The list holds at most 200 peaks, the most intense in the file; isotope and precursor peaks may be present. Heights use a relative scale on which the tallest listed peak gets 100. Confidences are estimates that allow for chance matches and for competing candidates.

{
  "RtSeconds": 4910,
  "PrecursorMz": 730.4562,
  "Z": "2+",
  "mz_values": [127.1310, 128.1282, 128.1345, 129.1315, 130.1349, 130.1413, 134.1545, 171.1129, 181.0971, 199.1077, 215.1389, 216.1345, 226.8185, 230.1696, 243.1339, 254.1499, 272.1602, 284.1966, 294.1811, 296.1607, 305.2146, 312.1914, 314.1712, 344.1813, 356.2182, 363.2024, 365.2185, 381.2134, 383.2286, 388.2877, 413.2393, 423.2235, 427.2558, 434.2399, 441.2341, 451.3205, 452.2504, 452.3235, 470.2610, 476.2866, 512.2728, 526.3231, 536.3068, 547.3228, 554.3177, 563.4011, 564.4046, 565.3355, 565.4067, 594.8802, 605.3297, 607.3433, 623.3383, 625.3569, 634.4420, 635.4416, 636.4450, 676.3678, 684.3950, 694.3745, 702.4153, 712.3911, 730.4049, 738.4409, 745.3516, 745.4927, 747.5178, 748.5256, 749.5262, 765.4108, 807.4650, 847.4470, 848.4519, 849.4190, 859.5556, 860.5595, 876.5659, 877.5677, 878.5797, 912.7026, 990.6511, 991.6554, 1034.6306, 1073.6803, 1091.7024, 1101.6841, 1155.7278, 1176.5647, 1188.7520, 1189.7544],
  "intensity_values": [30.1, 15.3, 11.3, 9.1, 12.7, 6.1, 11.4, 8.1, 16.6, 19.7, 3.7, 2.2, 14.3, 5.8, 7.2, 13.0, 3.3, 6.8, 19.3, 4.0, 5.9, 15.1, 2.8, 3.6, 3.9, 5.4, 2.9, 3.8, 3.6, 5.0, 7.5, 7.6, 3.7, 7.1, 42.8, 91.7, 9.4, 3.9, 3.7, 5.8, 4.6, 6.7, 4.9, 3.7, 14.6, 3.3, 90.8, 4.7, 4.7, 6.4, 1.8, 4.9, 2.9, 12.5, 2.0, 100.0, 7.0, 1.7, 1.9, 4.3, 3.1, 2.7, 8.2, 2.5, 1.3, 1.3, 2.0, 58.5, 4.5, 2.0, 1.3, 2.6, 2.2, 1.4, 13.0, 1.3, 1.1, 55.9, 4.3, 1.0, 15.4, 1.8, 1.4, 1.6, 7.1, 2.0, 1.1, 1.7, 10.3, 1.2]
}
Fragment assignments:
ion	m/z
reporter ion	127.1310
reporter ion	128.1282
reporter ion	128.1345
reporter ion	129.1315
reporter ion	130.1349
reporter ion	130.1413
reporter ion	134.1545
internal PT-CO	171.1129
internal PT-H2O	181.0971
internal PT	199.1077
internal TI	215.1389
internal IE	243.1339
b3-H2O	254.1499
b3	272.1602
internal LPT-H2O	294.1811
internal ELA-H2O	296.1607
whole tag	305.2146
internal LPT	312.1914
internal ELA	314.1712
internal TIE	344.1813
internal IEL	356.2182
internal IELA	427.2558
internal PTIE	441.2341
y1	451.3205
b5-H2O	452.2504
y1 13C	452.3235
b5	470.2610
internal PTIEL	554.3177
y2	564.4046
b6-H2O	565.3355
y2 13C	565.4067
y8++	594.8802
internal PTIELA	625.3569
y3	635.4416
y3 13C	636.4450
a7	684.3950
b7-H2O	694.3745
b7	712.3911
y4	748.5256
y4 13C	749.5262
b8-H2O	807.4650
y5-H2O	859.5556
y5-H2O 13C	860.5595
y5	877.5677
y6	990.6511
y6 13C	991.6554
y7-H2O	1073.6803
y7	1091.7024
y8	1188.7520
y8 13C	1189.7544
Candidates, best first:
1) ASLPTIELALK(tmtpro) | 0.99
Modified residues: a TMTpro tag on K11
Molecular formula: C61[13C]7H119N13[15N]2O19
Calculated monoisotopic mass: 1458.8982 Da
Explained intensity: 84%
Bonds covered: 8 of 10
Order not fixed by the main ion series: A1-L3

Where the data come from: Proteins were cut into peptides with trypsin. The instrument was Orbitrap Fusion Lumos.